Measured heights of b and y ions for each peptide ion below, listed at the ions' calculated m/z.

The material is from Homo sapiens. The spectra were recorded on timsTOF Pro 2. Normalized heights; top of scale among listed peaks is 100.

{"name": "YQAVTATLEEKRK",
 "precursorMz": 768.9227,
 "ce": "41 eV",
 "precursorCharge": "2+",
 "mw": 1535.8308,
 "moz": [292.129, 363.166, 431.309, 462.235, 563.282, 689.394, 735.367, 802.478, 903.526, 974.563, 1075.611, 1174.679, 1245.716],
 "intensity": [100, 75, 42, 68, 87, 22, 16, 30, 34, 38, 75, 7, 56],
 "annotation": ["b2+", "b3+", "y3+", "b4+", "b5+", "y5+", "b7+", "y6+", "y7+", "y8+", "y9+", "y10+", "y11+"]}

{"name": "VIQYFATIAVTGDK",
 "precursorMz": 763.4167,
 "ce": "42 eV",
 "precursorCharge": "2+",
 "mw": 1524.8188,
 "moz": [319.161, 341.218, 420.209, 504.282, 519.277, 590.314, 651.350, 703.398, 804.446, 823.435, 875.483, 1022.552, 1185.615, 1313.674, 1426.758],
 "intensity": [23, 9, 45, 15, 25, 100, 24, 25, 18, 24, 54, 36, 46, 16, 17],
 "annotation": ["y3+", "b3+", "y4+", "b4+", "y5+", "y6+", "b5+", "y7+", "y8+", "b7+", "y9+", "y10+", "y11+", "y12+", "y13+"]}

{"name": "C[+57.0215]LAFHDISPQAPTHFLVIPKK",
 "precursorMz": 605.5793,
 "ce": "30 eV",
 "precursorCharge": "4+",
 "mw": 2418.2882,
 "moz": [274.122, 345.159, 372.261, 372.660, 429.202, 472.718, 485.345, 491.316, 492.228, 521.245, 541.840, 584.413, 585.274, 590.366, 625.885, 629.286, 689.914, 697.497, 738.440, 744.313, 781.956, 788.372, 838.498, 844.565, 857.397, 861.906, 896.012, 918.448, 944.429, 967.983, 1179.725, 1240.578, 1438.678],
 "intensity": [33, 31, 75, 100, 55, 45, 19, 65, 24, 93, 81, 46, 86, 46, 39, 26, 33, 67, 14, 29, 47, 61, 42, 23, 43, 55, 25, 26, 18, 63, 36, 29, 51],
 "annotation": ["b2+", "b3+", "y3+", "b6++", "b7++", "b8++", "y4+", "y8++", "b4+", "b9++", "y9++", "y5+", "b10++", "y10++", "y11++", "b5+", "y12++", "y6+", "y13++", "b6+", "y14++", "b14++", "y15++", "y7+", "b7+", "b15++", "y16++", "b16++", "b8+", "b17++", "y10+", "b11+", "b13+"]}

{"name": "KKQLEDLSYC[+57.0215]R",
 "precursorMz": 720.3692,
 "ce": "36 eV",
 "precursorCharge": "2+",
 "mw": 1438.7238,
 "moz": [385.256, 585.245, 698.329, 742.409, 813.356, 855.493, 942.399, 1055.483, 1105.589, 1183.541, 1265.620, 1311.636],
 "intensity": [65, 60, 100, 87, 45, 9, 60, 79, 44, 52, 21, 61],
 "annotation": ["b3+", "y4+", "y5+", "b6+", "y6+", "b7+", "y7+", "y8+", "b9+", "y9+", "b10+", "y10+"]}

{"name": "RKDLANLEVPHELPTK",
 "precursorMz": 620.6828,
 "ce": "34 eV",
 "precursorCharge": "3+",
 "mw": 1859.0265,
 "moz": [248.160, 345.213, 349.701, 362.703, 400.230, 406.243, 411.229, 458.297, 470.764, 513.314, 520.298, 568.825, 584.352, 587.340, 638.848, 674.367, 698.394, 701.875, 724.399, 758.418, 811.478, 821.452, 920.520, 940.521, 1039.589, 1049.563, 1162.647, 1276.690],
 "intensity": [63, 55, 61, 64, 59, 100, 95, 42, 38, 44, 47, 76, 63, 34, 10, 55, 65, 54, 49, 64, 34, 59, 47, 21, 74, 29, 16, 14],
 "annotation": ["y2+", "y3+", "b6++", "y6++", "b3+", "b7++", "y7++", "y4+", "b8++", "b4+", "b9++", "b10++", "b5+", "y5+", "y11++", "y12++", "b6+", "b12++", "y6+", "b13++", "b7+", "y7+", "y8+", "b8+", "b9+", "y9+", "y10+", "y11+"]}

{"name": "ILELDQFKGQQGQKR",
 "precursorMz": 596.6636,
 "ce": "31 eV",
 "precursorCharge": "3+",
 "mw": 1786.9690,
 "moz": [356.218, 465.267, 602.831, 660.344, 716.886, 781.408, 837.950, 929.528, 1076.596],
 "intensity": [24, 31, 96, 50, 44, 100, 9, 22, 17],
 "annotation": ["b3+", "y8++", "y10++", "y11++", "y12++", "y13++", "y14++", "y8+", "y9+"]}

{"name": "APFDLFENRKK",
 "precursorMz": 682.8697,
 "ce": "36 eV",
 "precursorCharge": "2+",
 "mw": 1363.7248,
 "moz": [431.193, 431.309, 544.277, 545.352, 674.394, 691.345, 820.388, 821.463, 934.430, 934.547, 1049.574, 1196.642],
 "intensity": [38, 38, 65, 34, 45, 39, 19, 100, 10, 33, 56, 23],
 "annotation": ["b4+", "y3+", "b5+", "y4+", "y5+", "b6+", "b7+", "y6+", "b8+", "y7+", "y8+", "y9+"]}

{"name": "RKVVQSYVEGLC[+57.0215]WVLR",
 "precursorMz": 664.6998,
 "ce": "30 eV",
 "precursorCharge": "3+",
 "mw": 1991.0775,
 "moz": [573.351, 698.431, 733.381, 861.494, 903.487, 918.495, 960.562, 1032.530, 1089.605, 1131.598],
 "intensity": [49, 45, 96, 54, 74, 9, 28, 57, 48, 100],
 "annotation": ["y4+", "b6+", "y5+", "b7+", "y7+", "y15++", "b8+", "y8+", "b9+", "y9+"]}

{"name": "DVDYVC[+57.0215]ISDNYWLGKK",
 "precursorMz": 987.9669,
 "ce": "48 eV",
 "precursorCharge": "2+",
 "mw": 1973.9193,
 "moz": [330.130, 332.229, 445.313, 493.193, 592.261, 631.393, 752.292, 794.456, 865.376, 908.499, 952.408, 1023.526, 1067.435, 1110.558, 1223.642, 1344.541, 1383.673, 1482.741, 1645.804],
 "intensity": [84, 23, 60, 100, 45, 42, 33, 23, 32, 29, 24, 54, 37, 95, 65, 16, 30, 16, 22],
 "annotation": ["b3+", "y3+", "y4+", "b4+", "b5+", "y5+", "b6+", "y6+", "b7+", "y7+", "b8+", "y8+", "b9+", "y9+", "y10+", "b11+", "y11+", "y12+", "y13+"]}

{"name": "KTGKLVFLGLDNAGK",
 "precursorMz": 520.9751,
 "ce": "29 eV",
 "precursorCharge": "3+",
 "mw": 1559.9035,
 "moz": [415.266, 504.241, 528.350, 617.325, 627.419, 674.347, 774.487, 787.431, 934.499],
 "intensity": [49, 65, 62, 58, 50, 59, 85, 62, 100],
 "annotation": ["b4+", "y5+", "b5+", "y6+", "b6+", "y7+", "b7+", "y8+", "y9+"]}

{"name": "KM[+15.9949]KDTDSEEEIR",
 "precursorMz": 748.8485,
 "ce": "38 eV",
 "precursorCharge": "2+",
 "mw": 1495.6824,
 "moz": [404.233, 417.246, 519.260, 546.288, 620.307, 675.331, 735.334, 762.363, 877.390, 951.409, 978.437, 1080.451, 1093.464, 1209.494, 1322.578],
 "intensity": [69, 76, 67, 66, 71, 16, 51, 100, 70, 27, 69, 85, 37, 25, 48],
 "annotation": ["b3+", "y3+", "b4+", "y4+", "b5+", "y5+", "b6+", "y6+", "y7+", "b8+", "y8+", "b9+", "y9+", "b10+", "b11+"]}

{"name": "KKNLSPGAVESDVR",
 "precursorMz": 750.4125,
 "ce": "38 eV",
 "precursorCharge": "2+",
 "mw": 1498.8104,
 "moz": [571.356, 895.536, 929.469, 1016.501, 1024.579, 1129.585, 1226.638, 1243.628],
 "intensity": [90, 88, 100, 83, 80, 53, 9, 57],
 "annotation": ["b5+", "b9+", "y9+", "y10+", "b10+", "y11+", "b12+", "y12+"]}

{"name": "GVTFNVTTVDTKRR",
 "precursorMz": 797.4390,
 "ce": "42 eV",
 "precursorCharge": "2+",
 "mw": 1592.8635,
 "moz": [405.213, 519.256, 560.363, 618.325, 675.390, 719.372, 774.458, 820.420, 976.553, 1034.515],
 "intensity": [78, 24, 20, 45, 42, 100, 46, 49, 34, 22],
 "annotation": ["b4+", "b5+", "y4+", "b6+", "y5+", "b7+", "y6+", "b8+", "y8+", "b10+"]}

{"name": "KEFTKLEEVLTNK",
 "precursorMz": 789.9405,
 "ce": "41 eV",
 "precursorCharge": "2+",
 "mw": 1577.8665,
 "moz": [261.156, 362.203, 475.287, 574.356, 703.398, 747.440, 945.525, 1005.525, 1174.668, 1217.678, 1321.736],
 "intensity": [100, 72, 56, 50, 64, 54, 36, 66, 23, 37, 36],
 "annotation": ["y2+", "y3+", "y4+", "y5+", "y6+", "b6+", "y8+", "b8+", "y10+", "b10+", "y11+"]}